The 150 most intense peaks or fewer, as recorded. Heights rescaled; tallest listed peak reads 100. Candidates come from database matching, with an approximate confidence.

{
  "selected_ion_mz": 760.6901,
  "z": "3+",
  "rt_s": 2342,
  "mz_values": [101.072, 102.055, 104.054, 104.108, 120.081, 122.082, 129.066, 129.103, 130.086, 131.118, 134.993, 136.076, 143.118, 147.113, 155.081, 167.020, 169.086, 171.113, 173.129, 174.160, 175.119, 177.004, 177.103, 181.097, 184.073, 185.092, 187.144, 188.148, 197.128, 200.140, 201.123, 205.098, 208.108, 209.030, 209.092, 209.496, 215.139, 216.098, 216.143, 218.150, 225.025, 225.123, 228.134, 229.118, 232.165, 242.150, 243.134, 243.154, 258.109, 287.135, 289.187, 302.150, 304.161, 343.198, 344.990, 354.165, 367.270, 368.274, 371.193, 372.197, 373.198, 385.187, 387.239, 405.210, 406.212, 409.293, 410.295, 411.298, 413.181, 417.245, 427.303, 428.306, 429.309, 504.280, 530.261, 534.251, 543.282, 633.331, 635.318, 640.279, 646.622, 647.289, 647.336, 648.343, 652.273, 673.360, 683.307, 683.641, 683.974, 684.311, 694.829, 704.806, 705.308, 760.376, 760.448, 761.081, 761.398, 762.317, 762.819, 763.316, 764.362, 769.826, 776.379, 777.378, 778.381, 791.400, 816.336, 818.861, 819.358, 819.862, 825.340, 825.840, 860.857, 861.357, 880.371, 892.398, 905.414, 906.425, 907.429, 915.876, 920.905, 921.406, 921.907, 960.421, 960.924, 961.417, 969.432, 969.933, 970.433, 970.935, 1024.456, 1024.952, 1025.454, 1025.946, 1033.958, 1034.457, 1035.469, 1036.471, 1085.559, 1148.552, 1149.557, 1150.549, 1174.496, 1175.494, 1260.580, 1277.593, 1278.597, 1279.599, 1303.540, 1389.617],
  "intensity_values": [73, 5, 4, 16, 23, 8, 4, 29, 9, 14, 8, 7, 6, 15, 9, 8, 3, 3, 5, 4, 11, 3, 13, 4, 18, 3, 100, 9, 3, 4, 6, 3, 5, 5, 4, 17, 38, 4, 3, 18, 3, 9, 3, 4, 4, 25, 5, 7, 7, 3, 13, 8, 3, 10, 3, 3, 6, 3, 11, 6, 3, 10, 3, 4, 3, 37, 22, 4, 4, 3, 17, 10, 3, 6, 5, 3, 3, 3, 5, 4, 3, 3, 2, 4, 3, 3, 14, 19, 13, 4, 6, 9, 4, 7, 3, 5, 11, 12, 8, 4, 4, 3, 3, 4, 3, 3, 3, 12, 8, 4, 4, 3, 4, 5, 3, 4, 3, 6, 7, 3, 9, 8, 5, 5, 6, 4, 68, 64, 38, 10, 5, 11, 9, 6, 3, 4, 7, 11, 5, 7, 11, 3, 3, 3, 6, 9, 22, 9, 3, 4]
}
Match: TLQPGFLDEERDDEMSQAAK
Confidence: very high, 99%
Molecular formula: C95H150N26O37S
Precursor error: +4.8 ppm
Intensity explained: 52%
Cleavages seen: 15 of 19
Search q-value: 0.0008
Species: Macrostomum lignano
Order not shown by the fragments: T1-L2, E10-D13
Identified fragments:
147.113,y1
218.150,y2
289.187,y3
417.245,y4
504.280,y5
635.318,y6
764.362,y7
640.279,y11++
704.806,y12++
762.317,y13++
818.861,y14++
892.398,y15++
920.905,y16++
969.432,y17++
646.622,y17+++
215.139,b2
343.198,b3
129.103,y1-H2O
130.086,y1-NH3
200.140,y2-H2O
201.123,y2-NH3
960.421,y17-H2O++
1024.456,y18-H2O++
1024.952,y18-NH3++
197.128,b2-H2O
880.371,b15-NH3++
187.144,a2
287.135,internal SQA
302.150,internal PGF
530.261,internal PGFLD
101.072,imm Q
102.055,imm E
104.054,imm M
120.081,imm F
188.148,a2 M+1
216.143,b2 M+1
705.308,y12++ M+1
762.819,y13++ M+1
763.316,y13++ M+2
819.358,y14++ M+1
819.862,y14++ M+2
921.406,y16++ M+1
921.907,y16++ M+2
960.924,y17-H2O++ M+1
961.417,y17-H2O++ M+2
969.933,y17++ M+1
970.433,y17++ M+2
970.935,y17++ M+3
1025.454,y18-NH3++ M+1
1025.946,y18-NH3++ M+2
Probably co-isolated: IQELEEELETER (2+, m/z 759.37): y1 175.119, b2 242.150, y2 304.161, b3 371.193, y3 405.210, y4 534.251, y5 647.336, y6 776.379

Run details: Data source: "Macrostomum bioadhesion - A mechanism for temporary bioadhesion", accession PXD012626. The sample analysed here came from Macrostomum lignano. Recorded for this sample: strain: DV1. Digest: trypsin. The fragmentation method was HCD, and the measurements were made on Q Exactive.